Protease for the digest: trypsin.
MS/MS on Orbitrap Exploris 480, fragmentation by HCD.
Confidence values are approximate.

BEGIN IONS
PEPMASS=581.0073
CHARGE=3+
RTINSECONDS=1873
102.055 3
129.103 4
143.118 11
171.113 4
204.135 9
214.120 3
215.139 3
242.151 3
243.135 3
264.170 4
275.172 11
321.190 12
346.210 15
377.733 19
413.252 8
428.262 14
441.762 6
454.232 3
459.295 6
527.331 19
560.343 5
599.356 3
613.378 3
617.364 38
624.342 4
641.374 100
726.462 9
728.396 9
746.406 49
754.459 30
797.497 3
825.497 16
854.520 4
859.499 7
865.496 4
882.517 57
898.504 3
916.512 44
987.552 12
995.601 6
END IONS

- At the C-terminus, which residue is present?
  Residue: lysine (K).

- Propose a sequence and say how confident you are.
  1. RTVAVNLAGIEGTLAAGK, 0.99

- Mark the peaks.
  204.135,y2 +GK
275.172,y3 +A
346.210,y4 +A
459.295,y5 +L
560.343,y6 +T
617.364,y7 +G
746.406,y8 +E
916.512,y10 +GI
987.552,y11 +A
428.262,b4
527.331,b5 +V
264.170,b5++
641.374,b6 +N
321.190,b6++
754.459,b7 +L
377.733,b7++
825.497,b8 +A
413.252,b8++
882.517,b9 +G
441.762,b9++
995.601,b10 +I
129.103,y1-H2O
599.356,y7-H2O
728.396,y8-H2O
898.504,y10-H2O
624.342,b6-NH3
865.496,b9-NH3
613.378,a6
726.462,a7
797.497,a8
854.520,a9
143.118,internal-VA-CO
171.113,internal-VA
214.120,internal-VN
215.139,internal-TL
242.151,internal-LAG
243.135,internal-IE
102.055,imm(E)

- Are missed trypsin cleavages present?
  Total missed: 1 (after R1).

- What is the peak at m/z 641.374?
  The peak at m/z 641.374 comes from b6, that is, the first 6 residues (RTVAVN), charge 1+.